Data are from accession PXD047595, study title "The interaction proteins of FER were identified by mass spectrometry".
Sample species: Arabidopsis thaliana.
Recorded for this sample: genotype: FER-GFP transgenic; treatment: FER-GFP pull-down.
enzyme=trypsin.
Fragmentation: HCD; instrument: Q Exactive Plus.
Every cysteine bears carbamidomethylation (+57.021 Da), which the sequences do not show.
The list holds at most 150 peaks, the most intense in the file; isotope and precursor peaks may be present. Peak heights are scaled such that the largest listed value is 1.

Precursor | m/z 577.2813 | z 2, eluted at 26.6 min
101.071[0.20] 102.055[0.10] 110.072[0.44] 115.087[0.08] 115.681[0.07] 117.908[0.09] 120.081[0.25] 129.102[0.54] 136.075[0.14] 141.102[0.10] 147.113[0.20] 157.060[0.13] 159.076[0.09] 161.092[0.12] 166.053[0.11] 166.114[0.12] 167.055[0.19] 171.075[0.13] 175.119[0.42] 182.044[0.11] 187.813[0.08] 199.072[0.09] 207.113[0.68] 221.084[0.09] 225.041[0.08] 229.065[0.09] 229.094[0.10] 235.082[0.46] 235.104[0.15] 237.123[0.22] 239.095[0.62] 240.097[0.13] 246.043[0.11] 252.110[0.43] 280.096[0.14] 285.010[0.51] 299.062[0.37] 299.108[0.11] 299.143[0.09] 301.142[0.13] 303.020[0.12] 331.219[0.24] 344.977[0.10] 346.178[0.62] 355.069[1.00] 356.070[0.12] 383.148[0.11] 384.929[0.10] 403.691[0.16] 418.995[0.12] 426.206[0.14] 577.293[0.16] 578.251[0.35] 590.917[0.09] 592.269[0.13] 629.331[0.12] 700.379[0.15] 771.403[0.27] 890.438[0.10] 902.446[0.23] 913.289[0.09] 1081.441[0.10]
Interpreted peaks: 175.119 -> y1, 346.178 -> y3, 629.331 -> y6, 700.379 -> y7, 771.403 -> y8, 902.446 -> y9, 252.110 -> b2, 383.148 -> b3, 426.206 -> y4-NH3, 235.082 -> b2-NH3, 110.072 -> imm H
Assignment: NHMAAVSPNGR, 99%
Formula: C46H76N18O15S; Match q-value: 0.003; Order taken from the database: N1-H2, V6-P8, N9-G10